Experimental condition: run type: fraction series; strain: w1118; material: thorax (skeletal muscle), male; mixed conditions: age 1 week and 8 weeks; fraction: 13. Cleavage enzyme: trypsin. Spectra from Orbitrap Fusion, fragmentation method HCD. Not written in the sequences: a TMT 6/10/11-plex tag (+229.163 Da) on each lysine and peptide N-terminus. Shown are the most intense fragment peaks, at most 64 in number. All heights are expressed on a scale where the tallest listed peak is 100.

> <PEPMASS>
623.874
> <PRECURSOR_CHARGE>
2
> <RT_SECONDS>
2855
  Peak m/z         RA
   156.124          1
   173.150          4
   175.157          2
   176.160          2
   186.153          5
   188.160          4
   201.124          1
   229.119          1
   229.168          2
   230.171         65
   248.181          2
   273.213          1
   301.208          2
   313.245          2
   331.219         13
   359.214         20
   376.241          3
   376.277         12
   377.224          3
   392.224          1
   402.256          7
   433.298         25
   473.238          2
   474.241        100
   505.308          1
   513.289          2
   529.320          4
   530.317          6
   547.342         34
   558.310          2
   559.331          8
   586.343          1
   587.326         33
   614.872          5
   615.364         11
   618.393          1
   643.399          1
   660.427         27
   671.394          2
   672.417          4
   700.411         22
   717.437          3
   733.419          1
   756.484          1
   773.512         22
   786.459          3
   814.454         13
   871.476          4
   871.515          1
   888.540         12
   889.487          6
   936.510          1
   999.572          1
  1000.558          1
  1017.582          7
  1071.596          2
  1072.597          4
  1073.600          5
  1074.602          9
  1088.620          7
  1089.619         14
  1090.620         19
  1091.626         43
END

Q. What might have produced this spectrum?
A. EDILNGK
Estimated confidence: almost certain

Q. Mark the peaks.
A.
376.277	y1
433.298	y2
547.342	y3
660.427	y4
773.512	y5
888.540	y6
359.214	b1
474.241	b2
587.326	b3
700.411	b4
814.454	b5
871.476	b6
530.317	y3-NH3
643.399	y4-NH3
756.484	y5-NH3
871.515	y6-NH3
331.219	a1
559.331	a3
672.417	a4
786.459	a5
614.872	parent-H2O²⁺
615.364	parent-NH3²⁺
201.124	int DI-CO
229.119	int DI
230.171	intact tag